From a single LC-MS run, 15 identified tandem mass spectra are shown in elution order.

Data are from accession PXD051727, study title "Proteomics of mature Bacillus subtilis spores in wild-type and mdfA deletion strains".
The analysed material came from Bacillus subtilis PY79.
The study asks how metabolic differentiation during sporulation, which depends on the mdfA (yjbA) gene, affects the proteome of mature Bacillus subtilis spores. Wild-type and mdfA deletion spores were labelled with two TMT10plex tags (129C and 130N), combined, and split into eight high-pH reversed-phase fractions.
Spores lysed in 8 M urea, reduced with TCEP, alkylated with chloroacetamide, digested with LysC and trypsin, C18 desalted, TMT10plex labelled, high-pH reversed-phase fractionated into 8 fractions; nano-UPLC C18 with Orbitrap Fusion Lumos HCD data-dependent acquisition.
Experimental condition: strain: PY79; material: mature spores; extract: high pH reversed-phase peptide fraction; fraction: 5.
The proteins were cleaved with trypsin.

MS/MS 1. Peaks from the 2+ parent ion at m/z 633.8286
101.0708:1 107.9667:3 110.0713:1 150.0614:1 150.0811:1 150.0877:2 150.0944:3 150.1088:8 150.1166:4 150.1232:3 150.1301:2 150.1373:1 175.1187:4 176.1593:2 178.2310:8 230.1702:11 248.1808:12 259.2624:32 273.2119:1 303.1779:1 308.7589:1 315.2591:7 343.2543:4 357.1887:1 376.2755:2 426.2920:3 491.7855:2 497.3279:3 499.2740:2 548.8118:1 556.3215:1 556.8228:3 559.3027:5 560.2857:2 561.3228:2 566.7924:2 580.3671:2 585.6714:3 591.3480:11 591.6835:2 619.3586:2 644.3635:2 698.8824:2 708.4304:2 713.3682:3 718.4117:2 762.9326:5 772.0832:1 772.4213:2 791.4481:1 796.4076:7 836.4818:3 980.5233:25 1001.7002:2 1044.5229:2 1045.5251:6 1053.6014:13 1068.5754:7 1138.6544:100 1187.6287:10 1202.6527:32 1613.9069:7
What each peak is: 175.1187 = y1 | 303.1779 = y2 | 343.2543 = b1 | 561.3228 = b3 | 713.3682 = y6-CH4SO | 426.2920 = b2-CH4SO | 497.3279 = b3-CH4SO | 644.3635 = b4-CH4SO | 772.4213 = b5-CH4SO | 315.2591 = a1 | 101.0708 = imm. Q | 230.1702 = intact tag
Best match: [TMT6plex]-LM[Oxidation]AM[Oxidation]QQQR (0.90)
Chemical formula: C48[13C]4H92N15[15N]O16S2

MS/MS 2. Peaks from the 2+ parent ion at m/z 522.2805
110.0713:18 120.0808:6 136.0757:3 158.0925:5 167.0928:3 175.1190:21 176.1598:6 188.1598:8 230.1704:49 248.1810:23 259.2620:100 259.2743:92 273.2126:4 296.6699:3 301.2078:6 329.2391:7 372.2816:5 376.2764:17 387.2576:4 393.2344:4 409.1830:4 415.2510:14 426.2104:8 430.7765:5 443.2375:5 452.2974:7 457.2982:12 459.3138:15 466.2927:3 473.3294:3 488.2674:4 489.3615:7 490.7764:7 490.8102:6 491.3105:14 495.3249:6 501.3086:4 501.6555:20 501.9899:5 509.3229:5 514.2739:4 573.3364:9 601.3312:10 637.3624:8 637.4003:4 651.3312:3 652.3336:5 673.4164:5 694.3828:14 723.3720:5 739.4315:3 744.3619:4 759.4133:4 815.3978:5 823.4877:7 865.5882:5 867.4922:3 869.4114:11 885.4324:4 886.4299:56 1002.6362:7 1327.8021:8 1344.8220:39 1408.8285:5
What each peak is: 175.1190 = y1 | 443.2375 = y4 | 301.2078 = b1 | 415.2510 = b2 | 601.3312 = b3 | 158.0925 = y1-NH3 | 426.2104 = y4-NH3 | 273.2126 = a1 | 387.2576 = a2 | 573.3364 = a3 | 230.1704 = intact tag
Best match: [TMT6plex]-ANWPGNR (0.90)
Chemical formula: C43[13C]4H71N14[15N]O12

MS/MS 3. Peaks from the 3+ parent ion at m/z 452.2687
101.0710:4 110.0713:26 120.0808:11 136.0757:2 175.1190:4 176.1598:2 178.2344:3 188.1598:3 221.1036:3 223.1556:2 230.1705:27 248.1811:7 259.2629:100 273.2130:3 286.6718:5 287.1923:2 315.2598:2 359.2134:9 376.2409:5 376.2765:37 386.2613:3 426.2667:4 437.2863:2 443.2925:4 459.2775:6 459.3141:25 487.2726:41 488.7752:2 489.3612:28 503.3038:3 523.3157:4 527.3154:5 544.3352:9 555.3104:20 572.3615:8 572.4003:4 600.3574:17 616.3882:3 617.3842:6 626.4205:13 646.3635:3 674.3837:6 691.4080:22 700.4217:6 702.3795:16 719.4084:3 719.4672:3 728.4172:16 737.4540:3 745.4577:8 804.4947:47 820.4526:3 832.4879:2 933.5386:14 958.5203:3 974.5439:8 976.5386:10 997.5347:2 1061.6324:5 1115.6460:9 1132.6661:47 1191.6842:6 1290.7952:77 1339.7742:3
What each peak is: 376.2765 = y1 | 523.3157 = y2 | 287.1923 = b1 | 443.2925 = b2 | 286.6718 = b3^2+ | 719.4084 = b4 | 832.4879 = b5 | 459.3141 = y2-CH4SO | 572.4003 = y3-CH4SO | 719.4672 = y4-CH4SO | 426.2667 = b2-NH3 | 555.3104 = b3-NH3 | 702.3795 = b4-NH3 | 544.3352 = a3 | 691.4080 = a4 | 804.4947 = a5 | 120.0808 = imm. F | 230.1705 = intact tag
Best match: [TMT6plex]-GREFIM[Oxidation]K[TMT6plex] (0.90)
Chemical formula: C55[13C]8H105N13[15N]2O15S

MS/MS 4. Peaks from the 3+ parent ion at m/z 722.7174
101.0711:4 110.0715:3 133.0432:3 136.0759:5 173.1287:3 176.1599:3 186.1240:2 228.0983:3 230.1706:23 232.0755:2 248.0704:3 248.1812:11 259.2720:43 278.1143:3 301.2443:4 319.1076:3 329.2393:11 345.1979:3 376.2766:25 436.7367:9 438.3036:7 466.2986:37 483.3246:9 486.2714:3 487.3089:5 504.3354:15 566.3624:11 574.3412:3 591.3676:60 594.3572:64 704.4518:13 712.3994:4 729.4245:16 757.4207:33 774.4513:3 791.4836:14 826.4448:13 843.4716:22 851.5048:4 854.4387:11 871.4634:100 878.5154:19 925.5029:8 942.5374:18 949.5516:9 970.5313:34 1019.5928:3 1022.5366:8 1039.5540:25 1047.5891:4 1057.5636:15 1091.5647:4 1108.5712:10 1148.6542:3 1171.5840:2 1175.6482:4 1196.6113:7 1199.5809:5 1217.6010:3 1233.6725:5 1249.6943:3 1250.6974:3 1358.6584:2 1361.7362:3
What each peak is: 376.2766 = y1 | 504.3354 = y2 | 591.3676 = y3 | 704.4518 = y4 | 791.4836 = y5 | 878.5154 = y6 | 949.5516 = y7 | 1196.6113 = y9 | 329.2393 = b1 | 466.2986 = b2 | 594.3572 = b3 | 757.4207 = b4 | 871.4634 = b5 | 970.5313 = b6 | 1057.5636 = b7 | 1217.6010 = b8 | 487.3089 = y2-NH3 | 574.3412 = y3-NH3 | 774.4513 = y5-NH3 | 1091.5647 = y8-H2O | 854.4387 = b5-NH3 | 1039.5540 = b7-H2O | 1199.5809 = b8-H2O | 301.2443 = a1 | 438.3036 = a2 | 566.3624 = a3 | 729.4245 = a4 | 843.4716 = a5 | 942.5374 = a6 | 232.0755 = int C[Carbamidomethyl]A | 248.0704 = int SC[Carbamidomethyl] | 278.1143 = int YN | 319.1076 = int SC[Carbamidomethyl]A | 101.0711 = imm. Q | 110.0715 = imm. H | 133.0432 = imm. C(cam) | 136.0759 = imm. Y | 230.1706 = intact tag
Best match: [TMT6plex]-VHQYNVSC[Carbamidomethyl]ASSISQK[TMT6plex] (0.99)
Chemical formula: C87[13C]8H154N24[15N]2O29S

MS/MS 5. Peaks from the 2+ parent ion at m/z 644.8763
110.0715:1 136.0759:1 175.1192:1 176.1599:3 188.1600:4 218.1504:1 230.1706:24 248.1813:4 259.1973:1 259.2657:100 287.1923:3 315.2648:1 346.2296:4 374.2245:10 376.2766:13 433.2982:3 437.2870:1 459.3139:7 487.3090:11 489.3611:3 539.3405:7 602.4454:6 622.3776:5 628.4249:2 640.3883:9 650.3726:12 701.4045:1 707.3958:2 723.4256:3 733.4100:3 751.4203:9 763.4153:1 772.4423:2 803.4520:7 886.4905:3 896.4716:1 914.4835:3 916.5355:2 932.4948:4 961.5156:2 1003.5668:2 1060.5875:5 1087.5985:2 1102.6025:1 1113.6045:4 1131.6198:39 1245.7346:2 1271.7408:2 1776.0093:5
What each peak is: 175.1192 = y1 | 701.4045 = b5 | 772.4423 = b6 | 230.1706 = intact tag
Best match: [TMT6plex]-VTEAAALASAR (0.90)
Chemical formula: C52[13C]4H98N15[15N]O18

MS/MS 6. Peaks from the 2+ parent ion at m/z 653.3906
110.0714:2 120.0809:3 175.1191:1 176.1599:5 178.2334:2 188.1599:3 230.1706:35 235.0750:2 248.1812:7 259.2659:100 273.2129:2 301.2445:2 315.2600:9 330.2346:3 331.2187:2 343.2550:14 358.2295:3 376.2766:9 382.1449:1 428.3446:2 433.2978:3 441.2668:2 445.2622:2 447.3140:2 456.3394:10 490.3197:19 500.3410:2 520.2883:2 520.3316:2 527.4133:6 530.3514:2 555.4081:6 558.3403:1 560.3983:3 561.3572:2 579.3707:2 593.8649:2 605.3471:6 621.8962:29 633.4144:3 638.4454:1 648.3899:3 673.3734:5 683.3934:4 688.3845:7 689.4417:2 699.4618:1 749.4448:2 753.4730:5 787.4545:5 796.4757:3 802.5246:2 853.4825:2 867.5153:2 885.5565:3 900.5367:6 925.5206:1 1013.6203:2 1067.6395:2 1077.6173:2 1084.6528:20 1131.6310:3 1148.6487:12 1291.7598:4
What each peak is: 376.2766 = y1 | 433.2978 = y2 | 520.3316 = y3 | 633.4144 = y4 | 331.2187 = b1 | 445.2622 = b2 | 558.3403 = b3 | 673.3734 = b4 | 530.3514 = a3 | 230.1706 = intact tag
Best match: [TMT6plex]-TNIDLSGK[TMT6plex] (0.90)
Chemical formula: C51[13C]8H102N12[15N]2O18

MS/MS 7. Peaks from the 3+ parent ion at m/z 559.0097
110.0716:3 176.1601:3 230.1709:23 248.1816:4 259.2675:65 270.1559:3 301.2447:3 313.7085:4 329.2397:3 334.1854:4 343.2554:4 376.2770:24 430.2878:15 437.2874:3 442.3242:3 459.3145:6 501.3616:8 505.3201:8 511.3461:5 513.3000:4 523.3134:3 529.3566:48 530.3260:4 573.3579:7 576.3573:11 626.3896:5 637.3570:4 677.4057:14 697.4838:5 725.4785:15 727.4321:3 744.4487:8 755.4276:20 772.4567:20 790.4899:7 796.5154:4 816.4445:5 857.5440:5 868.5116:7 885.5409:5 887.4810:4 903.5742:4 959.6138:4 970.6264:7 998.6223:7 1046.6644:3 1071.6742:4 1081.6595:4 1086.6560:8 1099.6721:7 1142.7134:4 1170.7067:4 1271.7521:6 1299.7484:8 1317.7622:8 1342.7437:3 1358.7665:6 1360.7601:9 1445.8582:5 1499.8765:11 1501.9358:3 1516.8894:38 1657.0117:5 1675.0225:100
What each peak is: 376.2770 = y1 | 505.3201 = y2 | 576.3573 = y3 | 677.4057 = y4 | 790.4899 = y5 | 903.5742 = y6 | 573.3579 = y8^2+ | 530.3260 = b3 | 772.4567 = b5 | 885.5409 = b6 | 998.6223 = b7 | 1099.6721 = b8 | 1170.7067 = b9 | 1299.7484 = b10 | 513.3000 = b3-NH3 | 626.3896 = b4-NH3 | 755.4276 = b5-NH3 | 868.5116 = b6-NH3 | 1081.6595 = b8-H2O | 857.5440 = a6 | 970.6264 = a7 | 1071.6742 = a8 | 1142.7134 = a9 | 1271.7521 = a10 | 1675.0225 = prec | 230.1709 = intact tag
Best match: [TMT6plex]-SGRLEILTAEK[TMT6plex] (0.99)
Chemical formula: C68[13C]8H133N17[15N]2O22
Probable co-eluting peptide: [TMT6plex]-LSVPVAGGENM[Oxidation]K[TMT6plex]/3 at m/z 559.32, with 430.2878 = b2 | 523.3134 = y2 | 529.3566 = b3 | 637.3570 = y3 | 725.4785 = b5 | 796.5154 = b6

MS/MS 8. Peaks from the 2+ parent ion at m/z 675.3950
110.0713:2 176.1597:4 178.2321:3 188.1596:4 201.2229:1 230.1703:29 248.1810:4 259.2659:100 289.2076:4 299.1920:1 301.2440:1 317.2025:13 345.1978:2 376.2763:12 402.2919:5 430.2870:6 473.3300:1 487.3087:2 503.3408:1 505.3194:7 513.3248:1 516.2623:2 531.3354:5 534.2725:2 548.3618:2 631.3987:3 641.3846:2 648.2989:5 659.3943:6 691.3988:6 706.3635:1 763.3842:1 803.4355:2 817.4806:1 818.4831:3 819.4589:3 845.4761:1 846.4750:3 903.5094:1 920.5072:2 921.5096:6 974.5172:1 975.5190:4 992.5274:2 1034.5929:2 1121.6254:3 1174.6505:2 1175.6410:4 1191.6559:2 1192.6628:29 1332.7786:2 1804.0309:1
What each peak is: 376.2763 = y1 | 505.3194 = y2 | 691.3988 = y3 | 819.4589 = y4 | 920.5072 = y5 | 317.2025 = b1 | 430.2870 = b2 | 531.3354 = b3 | 659.3943 = b4 | 845.4761 = b5 | 974.5172 = b6 | 487.3087 = y2-H2O | 513.3248 = b3-H2O | 641.3846 = b4-H2O | 289.2076 = a1 | 402.2919 = a2 | 503.3408 = a3 | 631.3987 = a4 | 817.4806 = a5 | 230.1703 = intact tag
Best match: [TMT6plex]-SITQWEK[TMT6plex] (0.99)
Chemical formula: C56[13C]8H102N12[15N]2O17

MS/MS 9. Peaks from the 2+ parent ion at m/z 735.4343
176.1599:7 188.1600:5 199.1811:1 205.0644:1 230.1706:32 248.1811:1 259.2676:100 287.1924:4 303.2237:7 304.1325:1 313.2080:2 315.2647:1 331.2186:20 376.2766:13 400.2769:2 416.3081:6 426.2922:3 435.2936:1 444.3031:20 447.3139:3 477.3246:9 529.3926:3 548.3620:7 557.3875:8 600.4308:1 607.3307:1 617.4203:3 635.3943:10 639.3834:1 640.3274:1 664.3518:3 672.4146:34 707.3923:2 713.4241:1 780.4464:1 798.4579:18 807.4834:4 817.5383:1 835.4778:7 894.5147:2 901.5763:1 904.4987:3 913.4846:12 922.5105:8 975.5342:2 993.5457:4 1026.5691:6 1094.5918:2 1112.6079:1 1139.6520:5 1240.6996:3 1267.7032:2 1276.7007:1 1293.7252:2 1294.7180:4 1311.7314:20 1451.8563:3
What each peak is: 376.2766 = y1 | 477.3246 = y2 | 548.3620 = y3 | 635.3943 = y4 | 798.4579 = y5 | 913.4846 = y6 | 1026.5691 = y7 | 1139.6520 = y8 | 331.2186 = b1 | 444.3031 = b2 | 557.3875 = b3 | 672.4146 = b4 | 835.4778 = b5 | 922.5105 = b6 | 993.5457 = b7 | 1094.5918 = b8 | 780.4464 = y5-H2O | 426.2922 = b2-H2O | 904.4987 = b6-H2O | 975.5342 = b7-H2O | 303.2237 = a1 | 416.3081 = a2 | 529.3926 = a3 | 807.4834 = a5 | 894.5147 = a6 | 230.1706 = intact tag
Best match: [TMT6plex]-TLIDYSATK[TMT6plex] (0.99)
Chemical formula: C61[13C]8H114N12[15N]2O20

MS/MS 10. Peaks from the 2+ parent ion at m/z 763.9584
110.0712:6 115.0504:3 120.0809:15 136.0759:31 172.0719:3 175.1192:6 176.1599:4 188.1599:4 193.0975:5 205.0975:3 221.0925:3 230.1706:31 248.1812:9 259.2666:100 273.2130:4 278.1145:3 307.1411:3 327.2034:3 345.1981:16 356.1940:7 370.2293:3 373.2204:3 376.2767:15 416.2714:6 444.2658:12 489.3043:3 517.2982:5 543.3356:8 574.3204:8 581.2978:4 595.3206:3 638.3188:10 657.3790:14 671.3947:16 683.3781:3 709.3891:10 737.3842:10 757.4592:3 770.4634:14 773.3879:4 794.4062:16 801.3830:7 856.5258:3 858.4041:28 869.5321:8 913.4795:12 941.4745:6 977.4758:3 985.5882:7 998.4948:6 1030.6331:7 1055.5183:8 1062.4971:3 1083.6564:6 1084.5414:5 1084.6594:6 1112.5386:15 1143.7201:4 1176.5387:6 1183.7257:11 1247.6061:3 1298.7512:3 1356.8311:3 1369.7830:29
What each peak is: 175.1192 = y1 | 373.2204 = y3 | 757.4592 = y7 | 856.5258 = y8 | 345.1981 = b1 | 444.2658 = b2 | 543.3356 = b3 | 671.3947 = b4 | 770.4634 = b5 | 869.5321 = b6 | 1083.6564 = b8 | 356.1940 = y3-NH3 | 370.2293 = y7-H2O^2+ | 416.2714 = a2 | 230.1706 = intact tag | 1084.6594 = b8 M+1
Best match: [TMT6plex]-DVVQVVITAPTR (0.99)
Chemical formula: C65[13C]4H120N17[15N]O20

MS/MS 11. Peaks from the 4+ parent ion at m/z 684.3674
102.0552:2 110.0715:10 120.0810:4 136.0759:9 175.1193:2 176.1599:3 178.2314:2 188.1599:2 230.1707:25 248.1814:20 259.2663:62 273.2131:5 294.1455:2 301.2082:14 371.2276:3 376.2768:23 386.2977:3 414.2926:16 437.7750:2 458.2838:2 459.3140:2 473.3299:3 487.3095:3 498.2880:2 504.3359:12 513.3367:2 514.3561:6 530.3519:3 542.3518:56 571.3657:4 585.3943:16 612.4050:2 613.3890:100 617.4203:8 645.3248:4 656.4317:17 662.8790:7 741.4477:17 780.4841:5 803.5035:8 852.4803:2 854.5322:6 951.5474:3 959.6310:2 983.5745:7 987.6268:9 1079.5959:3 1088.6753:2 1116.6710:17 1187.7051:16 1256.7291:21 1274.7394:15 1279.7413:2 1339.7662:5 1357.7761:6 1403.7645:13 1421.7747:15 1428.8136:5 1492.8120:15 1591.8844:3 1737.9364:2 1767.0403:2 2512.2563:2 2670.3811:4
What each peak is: 376.2768 = y1 | 504.3359 = y2 | 617.4203 = y3 | 780.4841 = y4 | 803.5035 = b3 | 437.7750 = b4^2+ | 987.6268 = b5 | 1116.6710 = b6 | 1187.7051 = b7 | 1274.7394 = b8 | 1421.7747 = b9 | 1492.8120 = b10 | 1591.8844 = b11 | 487.3095 = y2-NH3 | 1079.5959 = y7-CH4SO | 1256.7291 = b8-H2O | 1357.7761 = b9-CH4SO | 1403.7645 = b9-H2O | 1428.8136 = b10-CH4SO | 959.6310 = a5 | 1088.6753 = a6 | 102.0552 = imm. E | 136.0759 = imm. Y | 230.1707 = intact tag
Best match: [TMT6plex]-K[TMT6plex]TDAIEASM[Oxidation]AVSEM[Oxidation]YLQK[TMT6plex] (0.90)
Chemical formula: C110[13C]12H203N24[15N]3O38S2

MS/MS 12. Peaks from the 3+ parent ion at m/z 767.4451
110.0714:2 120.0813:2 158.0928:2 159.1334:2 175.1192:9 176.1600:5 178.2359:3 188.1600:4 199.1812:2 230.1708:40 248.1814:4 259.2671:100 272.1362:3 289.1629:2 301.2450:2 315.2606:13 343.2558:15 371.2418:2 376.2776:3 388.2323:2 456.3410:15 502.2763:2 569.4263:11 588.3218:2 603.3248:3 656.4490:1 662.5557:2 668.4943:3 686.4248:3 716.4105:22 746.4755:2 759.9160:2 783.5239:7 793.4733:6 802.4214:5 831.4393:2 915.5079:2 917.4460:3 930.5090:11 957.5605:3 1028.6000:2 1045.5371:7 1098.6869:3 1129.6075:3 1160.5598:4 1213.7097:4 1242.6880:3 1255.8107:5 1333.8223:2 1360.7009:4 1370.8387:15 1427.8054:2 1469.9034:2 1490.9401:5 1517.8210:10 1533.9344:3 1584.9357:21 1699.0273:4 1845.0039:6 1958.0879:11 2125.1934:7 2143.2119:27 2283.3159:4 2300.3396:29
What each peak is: 175.1192 = y1 | 289.1629 = y2 | 388.2323 = y3 | 502.2763 = y4 | 603.3248 = y5 | 716.4105 = y6 | 831.4393 = y7 | 930.5090 = y8 | 1045.5371 = y9 | 1160.5598 = y10 | 1517.8210 = y11 | 1845.0039 = y14 | 1958.0879 = y15 | 343.2558 = b1 | 456.3410 = b2 | 569.4263 = b3 | 668.4943 = b4 | 783.5239 = b5 | 1255.8107 = b7 | 1370.8387 = b8 | 1469.9034 = b9 | 1584.9357 = b10 | 158.0928 = y1-NH3 | 272.1362 = y2-NH3 | 315.2606 = a1 | 2300.3396 = prec | 588.3218 = int DK[TMT6plex]D | 230.1708 = intact tag
Best match: [TMT6plex]-ILLVDK[TMT6plex]DDVDITNVNR (0.99)
Chemical formula: C95[13C]8H176N24[15N]2O32

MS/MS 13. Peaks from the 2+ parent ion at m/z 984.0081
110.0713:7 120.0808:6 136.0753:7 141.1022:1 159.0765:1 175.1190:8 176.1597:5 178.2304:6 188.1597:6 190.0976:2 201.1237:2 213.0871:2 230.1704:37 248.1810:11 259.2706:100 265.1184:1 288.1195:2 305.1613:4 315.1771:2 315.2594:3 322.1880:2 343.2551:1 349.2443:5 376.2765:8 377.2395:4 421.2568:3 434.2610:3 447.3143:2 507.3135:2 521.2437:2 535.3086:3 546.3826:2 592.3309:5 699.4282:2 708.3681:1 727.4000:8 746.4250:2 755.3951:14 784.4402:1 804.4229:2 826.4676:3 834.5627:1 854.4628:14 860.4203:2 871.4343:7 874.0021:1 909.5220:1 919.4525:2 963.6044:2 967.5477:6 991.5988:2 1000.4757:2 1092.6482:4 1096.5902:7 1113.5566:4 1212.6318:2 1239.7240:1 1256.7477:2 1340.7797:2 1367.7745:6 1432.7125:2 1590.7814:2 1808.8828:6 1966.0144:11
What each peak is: 175.1190 = y1 | 322.1880 = y2 | 421.2568 = y3 | 708.3681 = y6 | 871.4343 = y7 | 1000.4757 = y8 | 1113.5566 = y9 | 1212.6318 = y10 | 1432.7125 = y12 | 1590.7814 = y14 | 377.2395 = b1 | 434.2610 = b2 | 535.3086 = b3 | 592.3309 = b4 | 755.3951 = b5 | 854.4628 = b6 | 967.5477 = b7 | 1096.5902 = b8 | 305.1613 = y2-NH3 | 349.2443 = a1 | 507.3135 = a3 | 727.4000 = a5 | 826.4676 = a6 | 288.1195 = int TGE | 120.0808 = imm. F | 136.0753 = imm. Y | 230.1704 = intact tag
Best match: [TMT6plex]-FGTGYVIEYTGEVFR (0.99)
Chemical formula: C90[13C]4H136N19[15N]O26

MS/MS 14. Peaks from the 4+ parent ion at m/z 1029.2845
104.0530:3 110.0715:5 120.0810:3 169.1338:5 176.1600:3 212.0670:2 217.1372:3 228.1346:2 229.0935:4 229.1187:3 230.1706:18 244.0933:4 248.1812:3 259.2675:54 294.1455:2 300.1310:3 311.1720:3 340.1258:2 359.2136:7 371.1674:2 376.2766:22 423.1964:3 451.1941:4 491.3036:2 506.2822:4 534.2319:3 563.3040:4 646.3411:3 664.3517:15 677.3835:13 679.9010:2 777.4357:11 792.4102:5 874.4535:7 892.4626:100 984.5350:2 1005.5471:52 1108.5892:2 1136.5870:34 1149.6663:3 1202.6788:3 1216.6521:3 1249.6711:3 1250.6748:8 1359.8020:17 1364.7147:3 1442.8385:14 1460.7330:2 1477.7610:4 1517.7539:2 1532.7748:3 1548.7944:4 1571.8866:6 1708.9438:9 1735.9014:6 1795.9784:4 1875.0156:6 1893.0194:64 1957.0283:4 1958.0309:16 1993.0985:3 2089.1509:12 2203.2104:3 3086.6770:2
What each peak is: 376.2766 = y1 | 491.3036 = y2 | 677.3835 = y3 | 792.4102 = y4 | 1149.6663 = y5 | 1359.8020 = y7 | 1957.0283 = y12 | 359.2136 = b1 | 506.2822 = b2 | 563.3040 = b3 | 664.3517 = b4 | 777.4357 = b5 | 892.4626 = b6 | 1005.5471 = b7 | 1136.5870 = b8 | 1249.6711 = b9 | 1477.7610 = b11 | 1548.7944 = b12 | 1442.8385 = y8-CH4SO | 1571.8866 = y9-CH4SO | 1708.9438 = y10-CH4SO | 1795.9784 = y11-CH4SO | 1893.0194 = y12-CH4SO | 2089.1509 = y14-CH4SO | 646.3411 = b4-H2O | 874.4535 = b6-H2O | 1460.7330 = b11-NH3 | 1108.5892 = a8 | 228.1346 = int IN | 229.0935 = int NN | 229.1187 = int LD | 244.0933 = int EN | 300.1310 = int NNA | 311.1720 = int NPV | 451.1941 = int PSHE | 984.5350 = int PLK[TMT6plex]DWD | 104.0530 = imm. M | 110.0715 = imm. H | 120.0810 = imm. F | 230.1706 = intact tag
Best match: [TMT6plex]-EFGTLDIMINNAGLENPVPSHEM[Oxidation]PLK[TMT6plex]DWDK[TMT6plex] (0.99)
Chemical formula: C175[13C]12H292N41[15N]3O55S2

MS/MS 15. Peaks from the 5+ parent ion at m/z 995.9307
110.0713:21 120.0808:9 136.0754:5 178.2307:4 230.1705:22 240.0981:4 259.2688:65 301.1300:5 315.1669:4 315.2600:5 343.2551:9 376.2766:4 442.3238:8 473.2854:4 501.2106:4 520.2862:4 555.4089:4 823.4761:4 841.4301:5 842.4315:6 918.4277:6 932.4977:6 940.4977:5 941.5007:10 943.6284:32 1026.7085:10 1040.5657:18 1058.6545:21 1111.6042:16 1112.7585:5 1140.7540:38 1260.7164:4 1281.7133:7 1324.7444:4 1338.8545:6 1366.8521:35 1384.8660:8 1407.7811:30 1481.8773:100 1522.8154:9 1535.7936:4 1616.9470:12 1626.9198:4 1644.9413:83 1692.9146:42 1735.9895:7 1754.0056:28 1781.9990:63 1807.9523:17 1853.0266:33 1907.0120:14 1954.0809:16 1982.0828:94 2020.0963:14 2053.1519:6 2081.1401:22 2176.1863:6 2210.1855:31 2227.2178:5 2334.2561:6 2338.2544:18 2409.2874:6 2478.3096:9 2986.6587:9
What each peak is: 473.2854 = y4 | 943.6284 = y6 | 1058.6545 = y7 | 1260.7164 = y9 | 1407.7811 = y10 | 1522.8154 = y11 | 1692.9146 = y13 | 1807.9523 = y14 | 1907.0120 = y15 | 2020.0963 = y16 | 2176.1863 = y18 | 2334.2561 = y20 | 343.2551 = b1 | 442.3238 = b2 | 555.4089 = b3 | 1026.7085 = b5 | 1140.7540 = b6 | 1366.8521 = b8 | 1626.9198 = b10-NH3 | 2478.3096 = b18-NH3 | 315.2600 = a1 | 1112.7585 = a6 | 1338.8545 = a8 | 315.1669 = int GTGV | 501.2106 = int YHAE | 110.0713 = imm. H | 120.0808 = imm. F | 136.0754 = imm. Y | 230.1705 = intact tag
Best match: [TMT6plex]-LVLNK[TMT6plex]NPENYHAEVEQASFGTGVLVDGLDFSDDK[TMT6plex]LLQGR (0.99)
Chemical formula: C213[13C]12H355N54[15N]3O69